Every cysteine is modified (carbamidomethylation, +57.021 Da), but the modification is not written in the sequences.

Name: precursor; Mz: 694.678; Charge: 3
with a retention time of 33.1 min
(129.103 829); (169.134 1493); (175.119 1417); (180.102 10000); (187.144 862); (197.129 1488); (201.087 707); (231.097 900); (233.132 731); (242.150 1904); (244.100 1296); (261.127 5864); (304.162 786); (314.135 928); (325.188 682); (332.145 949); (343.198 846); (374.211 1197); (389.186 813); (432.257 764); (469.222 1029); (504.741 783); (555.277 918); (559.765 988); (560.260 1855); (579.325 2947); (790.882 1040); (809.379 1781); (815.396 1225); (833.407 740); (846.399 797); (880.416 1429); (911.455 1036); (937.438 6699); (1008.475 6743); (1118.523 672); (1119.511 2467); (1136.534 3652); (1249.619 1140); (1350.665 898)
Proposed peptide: LM[+15.9949]LQTETIQAGADDFKER, confident, 99%
Modified residues: oxidation on M2 | Bonds covered: 14 of 17 | Source protein: Phakinin (BFSP2, Q13515) | Location: 174-191 | Protein's organism: Homo sapiens | Neutral mass: 2081.012 Da | Order not fixed by the main ion series: L1-M2, T5-E6
Fragment annotation: y1 = 175.119, b2-64 = 197.129, internal-TE = 231.097, a2 = 233.132, internal-LQ = 242.150, b2 = 261.127, y2 = 304.162, internal-TET-18 = 314.135, internal-LQT-18 = 325.188, internal-TET = 332.145, internal-LQT = 343.198, b3 = 374.211, internal-M[+15.9949]LQ = 389.186, y3 = 432.257, y8^2 = 469.222, y9^2 = 504.741, y10-18^2 = 559.765, y10-17^2 = 560.260, y4 = 579.325, y14^2 = 790.882, y6 = 809.379, b7-18 = 815.396, b7 = 833.407, y15-17^2 = 846.399, y7 = 880.416, y16^2 = 911.455, y8 = 937.438, y9 = 1008.475, y10-18 = 1118.523, y10-17 = 1119.511, y10 = 1136.534, y11 = 1249.619, y12 = 1350.665

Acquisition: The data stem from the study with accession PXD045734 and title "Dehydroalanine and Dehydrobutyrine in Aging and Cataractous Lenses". Origin (species): Homo sapiens. The sample: material: lens fiber cells; extract: urea-insoluble fraction. The proteins had been digested by trypsin. The peptide ions were fragmented by HCD; the mass spectrometer was Q Exactive.